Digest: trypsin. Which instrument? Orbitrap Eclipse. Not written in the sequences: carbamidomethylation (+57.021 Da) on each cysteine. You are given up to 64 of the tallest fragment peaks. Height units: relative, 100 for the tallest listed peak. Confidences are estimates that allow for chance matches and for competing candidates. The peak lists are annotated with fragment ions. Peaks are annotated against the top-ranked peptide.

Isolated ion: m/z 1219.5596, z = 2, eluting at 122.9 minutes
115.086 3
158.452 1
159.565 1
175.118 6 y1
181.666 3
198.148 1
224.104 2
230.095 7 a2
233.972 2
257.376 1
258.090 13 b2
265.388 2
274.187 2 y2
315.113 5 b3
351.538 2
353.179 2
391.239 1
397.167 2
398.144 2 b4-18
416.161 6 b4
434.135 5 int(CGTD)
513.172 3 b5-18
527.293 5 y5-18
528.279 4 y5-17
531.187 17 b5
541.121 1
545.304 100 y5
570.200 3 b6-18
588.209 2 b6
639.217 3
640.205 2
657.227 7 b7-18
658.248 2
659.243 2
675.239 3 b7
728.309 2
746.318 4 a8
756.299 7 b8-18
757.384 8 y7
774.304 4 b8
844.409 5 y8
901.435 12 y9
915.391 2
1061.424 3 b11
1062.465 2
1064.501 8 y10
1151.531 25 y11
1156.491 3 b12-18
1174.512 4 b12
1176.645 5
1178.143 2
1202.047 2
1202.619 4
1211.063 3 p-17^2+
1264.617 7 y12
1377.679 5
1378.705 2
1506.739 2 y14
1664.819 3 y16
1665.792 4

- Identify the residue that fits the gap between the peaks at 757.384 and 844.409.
  Peak-to-peak difference 87.025; matches serine (S), residue mass 87.032.

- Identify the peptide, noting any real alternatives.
  PCGTDGSVGTELISYGSPDPSSVR - almost certain

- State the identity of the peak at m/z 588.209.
  The signal at m/z 588.209 is annotated b6: the first 6 residues (PCGTDG), charge 1+.

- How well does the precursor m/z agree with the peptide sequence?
  m/z calculated: 1219.5606. Resulting error: -0.9 ppm.

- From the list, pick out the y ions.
  y1, y2, y5, y7, y8, y9, y10, y11, y12, y14 and y16.

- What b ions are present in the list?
  b2, b3, b4, b5, b6, b7, b8, b11 and b12.